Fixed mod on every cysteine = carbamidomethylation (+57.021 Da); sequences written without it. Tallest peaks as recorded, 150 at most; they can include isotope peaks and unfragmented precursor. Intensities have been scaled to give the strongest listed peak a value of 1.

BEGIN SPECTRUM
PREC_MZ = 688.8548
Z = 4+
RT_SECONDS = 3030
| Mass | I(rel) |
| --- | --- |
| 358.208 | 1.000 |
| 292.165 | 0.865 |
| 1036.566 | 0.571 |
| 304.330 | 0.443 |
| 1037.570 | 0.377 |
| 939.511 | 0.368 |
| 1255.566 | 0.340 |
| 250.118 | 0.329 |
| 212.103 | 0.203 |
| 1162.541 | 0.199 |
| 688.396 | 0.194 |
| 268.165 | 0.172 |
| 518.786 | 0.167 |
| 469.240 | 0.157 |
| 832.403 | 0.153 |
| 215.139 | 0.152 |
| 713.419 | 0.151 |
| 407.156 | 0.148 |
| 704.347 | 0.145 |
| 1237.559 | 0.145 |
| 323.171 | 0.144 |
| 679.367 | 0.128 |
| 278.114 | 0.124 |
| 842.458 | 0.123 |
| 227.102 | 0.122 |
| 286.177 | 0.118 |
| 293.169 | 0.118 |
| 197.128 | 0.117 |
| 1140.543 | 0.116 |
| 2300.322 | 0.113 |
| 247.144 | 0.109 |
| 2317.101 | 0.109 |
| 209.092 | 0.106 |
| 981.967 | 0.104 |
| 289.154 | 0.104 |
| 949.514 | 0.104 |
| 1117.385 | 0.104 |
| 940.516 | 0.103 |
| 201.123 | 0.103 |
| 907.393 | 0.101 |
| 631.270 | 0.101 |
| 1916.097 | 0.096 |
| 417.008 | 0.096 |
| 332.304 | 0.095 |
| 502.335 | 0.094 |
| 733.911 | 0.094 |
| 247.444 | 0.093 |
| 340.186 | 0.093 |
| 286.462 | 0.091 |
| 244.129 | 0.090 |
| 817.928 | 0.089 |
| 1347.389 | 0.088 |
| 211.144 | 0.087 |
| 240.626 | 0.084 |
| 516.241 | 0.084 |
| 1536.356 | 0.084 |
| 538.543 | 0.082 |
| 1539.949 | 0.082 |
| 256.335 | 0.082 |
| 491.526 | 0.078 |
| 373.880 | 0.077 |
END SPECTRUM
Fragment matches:
244.129 → y4(2+)
340.186 → internal PEL
358.208 → y3
469.240 → y4-H2O
518.786 → y9(2+)
679.367 → internal PPELIE
713.419 → y6
842.458 → y7
939.511 → y8
940.516 → y8 13C
949.514 → b8
1036.566 → y9
1037.570 → y9 13C
Matches:
  AVYKPIYNHDTGNKDPPELIEPNK, probability 90%
Molecular formula: C124H190N32O39
Bond coverage: 7 of 23
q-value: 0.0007
Looks chimeric with: ITAMQQELDAEK/2 at m/z 688.84, with b2 215.139, b3 286.177, y6 704.347, y7 832.403, y10 1162.541

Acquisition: Digestion protease: trypsin. Instrument of acquisition: Q Exactive.